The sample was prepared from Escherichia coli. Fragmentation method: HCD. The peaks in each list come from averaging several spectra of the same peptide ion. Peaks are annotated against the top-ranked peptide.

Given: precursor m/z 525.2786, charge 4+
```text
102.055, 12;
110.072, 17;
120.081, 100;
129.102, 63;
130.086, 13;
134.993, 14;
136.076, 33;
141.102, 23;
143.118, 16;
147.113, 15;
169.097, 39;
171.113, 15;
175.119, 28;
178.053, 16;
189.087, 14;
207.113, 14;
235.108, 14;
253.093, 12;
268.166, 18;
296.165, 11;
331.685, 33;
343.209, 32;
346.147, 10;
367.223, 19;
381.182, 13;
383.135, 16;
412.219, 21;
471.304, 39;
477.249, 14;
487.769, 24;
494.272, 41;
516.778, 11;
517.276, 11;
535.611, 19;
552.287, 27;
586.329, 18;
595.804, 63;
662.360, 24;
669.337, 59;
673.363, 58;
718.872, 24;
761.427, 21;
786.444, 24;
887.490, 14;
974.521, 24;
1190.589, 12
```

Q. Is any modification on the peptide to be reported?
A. Yep: deamidation on N2.

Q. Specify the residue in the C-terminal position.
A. Arginine, written R.

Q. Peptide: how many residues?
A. The peptide is 19 residues long.

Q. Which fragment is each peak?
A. 102.055 = Imm-E, 110.072 = Imm-H, 120.081 = Imm-F, 141.102 = internal-PA-CO, 143.118 = internal-AV-CO, 169.097 = internal-PA, 171.113 = internal-AV, 175.119 = y1, 189.087 = internal-ST, 207.113 = internal-FS-CO, 235.108 = internal-FS, 253.093 = internal-N(+0.98)H, 268.166 = internal-PAV, 296.165 = b5++, 331.685 = b6++, 343.209 = y3, 381.182 = b3, 412.219 = internal-DKPA, 471.304 = y4, 477.249 = b4-NH3, 487.769 = y9++, 494.272 = b4, 535.611 = y15+++, 552.287 = y10++, 586.329 = y5, 595.804 = y11++, 662.360 = b6, 669.337 = y12++, 673.363 = y6, 718.872 = y13++, 761.427 = b7, 786.444 = y7, 887.490 = y8, 974.521 = y9, 1190.589 = y11

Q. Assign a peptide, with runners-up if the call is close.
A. KN(+0.98)HIPAVFSESTISDKPAR (0.99)

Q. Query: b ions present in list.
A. b3, b4, b5, b6 and b7.